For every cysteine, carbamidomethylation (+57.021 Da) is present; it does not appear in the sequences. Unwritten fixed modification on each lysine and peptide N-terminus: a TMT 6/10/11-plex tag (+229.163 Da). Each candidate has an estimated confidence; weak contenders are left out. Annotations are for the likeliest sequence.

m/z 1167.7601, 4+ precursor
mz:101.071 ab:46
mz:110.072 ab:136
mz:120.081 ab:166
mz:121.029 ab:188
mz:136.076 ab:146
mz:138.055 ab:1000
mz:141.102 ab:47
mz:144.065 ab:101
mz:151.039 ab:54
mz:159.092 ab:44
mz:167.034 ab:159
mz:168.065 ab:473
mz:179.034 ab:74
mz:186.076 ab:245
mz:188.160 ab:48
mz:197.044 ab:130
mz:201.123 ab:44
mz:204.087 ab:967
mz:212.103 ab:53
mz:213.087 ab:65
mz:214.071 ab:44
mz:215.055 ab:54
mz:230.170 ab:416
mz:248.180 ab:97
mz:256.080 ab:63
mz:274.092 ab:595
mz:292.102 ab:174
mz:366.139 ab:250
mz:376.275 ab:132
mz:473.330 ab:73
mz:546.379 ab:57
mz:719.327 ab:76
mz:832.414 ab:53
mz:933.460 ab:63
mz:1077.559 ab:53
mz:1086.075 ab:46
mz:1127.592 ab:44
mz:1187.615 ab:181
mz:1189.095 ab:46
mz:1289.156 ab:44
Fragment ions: none
Match: unidentified
Observed mass: 4667.011 Da

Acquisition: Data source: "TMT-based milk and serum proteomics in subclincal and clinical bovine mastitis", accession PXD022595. The sample derives from Bos taurus. Experimental condition: material: serum. Protease: trypsin. Analysis was carried out on Q Exactive.